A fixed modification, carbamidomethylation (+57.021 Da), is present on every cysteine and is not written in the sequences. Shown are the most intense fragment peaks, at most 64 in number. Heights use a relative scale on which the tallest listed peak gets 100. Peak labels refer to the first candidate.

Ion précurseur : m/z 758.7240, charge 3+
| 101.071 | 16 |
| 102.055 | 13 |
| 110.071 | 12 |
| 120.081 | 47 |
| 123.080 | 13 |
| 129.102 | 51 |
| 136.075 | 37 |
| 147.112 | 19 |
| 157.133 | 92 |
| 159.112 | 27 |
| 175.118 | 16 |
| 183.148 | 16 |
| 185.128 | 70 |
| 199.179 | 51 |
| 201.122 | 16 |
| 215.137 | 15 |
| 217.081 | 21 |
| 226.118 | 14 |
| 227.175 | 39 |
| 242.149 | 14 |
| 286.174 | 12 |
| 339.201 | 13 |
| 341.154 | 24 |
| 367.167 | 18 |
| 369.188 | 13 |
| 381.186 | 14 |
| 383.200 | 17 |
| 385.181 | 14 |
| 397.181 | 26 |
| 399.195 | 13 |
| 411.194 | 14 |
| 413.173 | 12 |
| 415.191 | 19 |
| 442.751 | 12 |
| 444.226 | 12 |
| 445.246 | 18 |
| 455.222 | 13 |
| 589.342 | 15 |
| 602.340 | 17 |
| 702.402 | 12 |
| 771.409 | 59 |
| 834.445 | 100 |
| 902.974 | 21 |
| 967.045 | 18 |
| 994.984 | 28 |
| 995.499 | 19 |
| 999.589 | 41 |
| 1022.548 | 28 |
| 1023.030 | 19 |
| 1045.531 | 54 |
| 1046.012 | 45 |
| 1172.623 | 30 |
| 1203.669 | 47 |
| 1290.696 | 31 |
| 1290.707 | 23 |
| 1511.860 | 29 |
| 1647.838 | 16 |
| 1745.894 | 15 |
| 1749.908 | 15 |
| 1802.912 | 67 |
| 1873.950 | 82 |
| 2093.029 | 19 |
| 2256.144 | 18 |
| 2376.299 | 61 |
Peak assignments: -
Leading candidate: unassigned
Measured neutral mass: 2273.150 Da

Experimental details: The study covers Homo sapiens and Mus musculus. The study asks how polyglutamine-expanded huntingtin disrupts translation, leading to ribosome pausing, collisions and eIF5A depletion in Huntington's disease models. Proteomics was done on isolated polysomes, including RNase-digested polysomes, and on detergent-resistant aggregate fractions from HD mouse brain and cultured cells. Sample details: method: HCD, Orbitrap MS/MS peak list (MaxQuant). Protease: trypsin. Processing: isotope clusters collapsed and converted to charge 1; other peaks left as measured.